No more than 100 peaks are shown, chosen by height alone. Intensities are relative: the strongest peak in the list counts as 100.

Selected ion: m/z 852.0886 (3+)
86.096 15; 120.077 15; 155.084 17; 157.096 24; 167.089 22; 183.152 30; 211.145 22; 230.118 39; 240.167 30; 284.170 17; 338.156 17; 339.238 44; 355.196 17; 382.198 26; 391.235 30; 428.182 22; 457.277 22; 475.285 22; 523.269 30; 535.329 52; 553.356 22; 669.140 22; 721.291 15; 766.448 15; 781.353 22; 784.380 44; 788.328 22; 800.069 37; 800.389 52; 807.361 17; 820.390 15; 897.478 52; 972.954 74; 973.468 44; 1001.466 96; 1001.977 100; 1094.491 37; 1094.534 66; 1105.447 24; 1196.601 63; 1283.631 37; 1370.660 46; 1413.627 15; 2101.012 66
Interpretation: VGPISVGPSGGEFSSPSDLH[Carbamidomethyl]DQLSK
ID confidence: 35%
Not ruled out: VGPISVGPSGGEFSSPSDLHD[Carbamidomethyl]QLSK (5%)
Observed mass: 2553.244 Da
Peak assignments, taking the likeliest candidate: y4 at 475.285; y6 at 784.380; y7 at 897.478; y10 at 1196.601; y11 at 1283.631; y12 at 1370.660; y18++ at 972.954; y19++ at 1001.466; y20 at 2101.012; y21++ at 1094.491; b2 at 157.096; y4-H2O at 457.277; b6-H2O at 535.329; int(GP) at 155.084; int(PI-CO) at 183.152; int(PI) at 211.145; int(PSGGE) at 428.182; Imm-L/I at 86.096

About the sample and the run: Taxonomy: Klebsiella pneumoniae. The sample: extract: phosphopeptide enrichment. Protease used: trypsin. MS/MS acquired on TripleTOF 5600.